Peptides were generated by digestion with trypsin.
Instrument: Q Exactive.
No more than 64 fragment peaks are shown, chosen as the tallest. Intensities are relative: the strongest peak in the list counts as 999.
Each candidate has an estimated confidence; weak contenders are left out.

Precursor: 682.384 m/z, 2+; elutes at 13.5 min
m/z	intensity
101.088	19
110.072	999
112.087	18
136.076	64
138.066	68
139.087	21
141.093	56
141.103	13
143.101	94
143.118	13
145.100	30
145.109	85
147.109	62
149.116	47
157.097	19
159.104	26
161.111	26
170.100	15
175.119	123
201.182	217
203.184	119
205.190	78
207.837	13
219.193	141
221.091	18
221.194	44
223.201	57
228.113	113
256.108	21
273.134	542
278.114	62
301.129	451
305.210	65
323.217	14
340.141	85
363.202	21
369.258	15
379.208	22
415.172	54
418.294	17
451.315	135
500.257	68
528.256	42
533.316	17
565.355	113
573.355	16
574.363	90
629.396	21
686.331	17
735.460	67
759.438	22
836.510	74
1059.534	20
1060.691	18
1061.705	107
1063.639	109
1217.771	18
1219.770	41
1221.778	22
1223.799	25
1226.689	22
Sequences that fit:
  HYGGLTGLNK[iTRAQ8plex] - confident, 99%
Mods: an iTRAQ 8-plex tag on K10
Elemental formula: C54[13C]7H98N17[15N]O17
Intensity explained: 59%
Bond coverage: 8 of 9
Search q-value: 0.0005
Fragment ions:
451.315,y1
565.355,y2
735.460,y4
836.510,y5
1063.639,y8
1226.689,y9
301.129,b2
415.172,b4
528.256,b5
686.331,b7
340.141,b3-H2O
273.134,a2
500.257,a5
221.091,int YG
278.114,int YGG
110.072,imm. H
136.076,imm. Y
305.210,whole tag